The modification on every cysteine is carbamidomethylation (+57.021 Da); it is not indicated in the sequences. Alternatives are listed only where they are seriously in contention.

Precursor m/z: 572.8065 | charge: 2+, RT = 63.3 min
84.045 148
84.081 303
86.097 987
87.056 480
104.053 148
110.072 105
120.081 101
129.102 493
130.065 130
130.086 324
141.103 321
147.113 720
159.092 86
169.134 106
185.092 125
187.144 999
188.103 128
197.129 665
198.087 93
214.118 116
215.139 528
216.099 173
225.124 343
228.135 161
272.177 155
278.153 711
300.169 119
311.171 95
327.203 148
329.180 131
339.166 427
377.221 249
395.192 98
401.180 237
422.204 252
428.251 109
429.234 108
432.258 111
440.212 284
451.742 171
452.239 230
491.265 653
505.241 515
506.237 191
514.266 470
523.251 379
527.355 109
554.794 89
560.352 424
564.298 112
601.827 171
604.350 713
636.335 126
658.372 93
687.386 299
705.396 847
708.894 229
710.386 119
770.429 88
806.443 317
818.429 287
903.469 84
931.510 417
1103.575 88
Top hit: [-17.0265]-QLNTTINVMK [99%]
PTMs: cyclisation to pyroglutamate on the N-terminus
Elemental formula: C49H85N13O16S
Error: +2.3 ppm
Bonds covered: 8 of 9
Source protein: Myb/SANT-like DNA-binding domain-containing protein 4 (MSANTD4, Q8NCY6)
Residues: 35-44
Observed mass: 1143.598 Da
Order not shown by the fragments: Q1-L2
Peak assignments:
- 147.113: y_1
- 278.153: y_2
- 377.221: y_3
- 491.265: y_4
- 604.350: y_5
- 705.396: y_6
- 806.443: y_7
- 225.124: b_2
- 339.166: b_3
- 440.212: b_4
- 129.102: y_1-H2O
- 130.086: y_1-NH3
- 687.386: y_6-H2O
- 451.742: y_8-H2O++
- 422.204: b_4-H2O
- 523.251: b_5-H2O
- 636.335: b_6-H2O
- 84.045: a_1
- 197.129: a_2
- 311.171: a_3
- 187.144: internal TI-CO
- 188.103: internal NT-CO
- 198.087: internal NT-H2O
- 214.118: internal NV
- 215.139: internal TI
- 216.099: internal NT
- 228.135: internal LN
- 327.203: internal INV
- 329.180: internal LNT
- 428.251: internal TINV
- 84.081: imm K-NH3
- 86.097: imm L/I
- 87.056: imm N
- 104.053: imm M

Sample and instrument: Taxon: Homo sapiens. Peptides were generated by digestion with trypsin. Precursor fragmentation: HCD.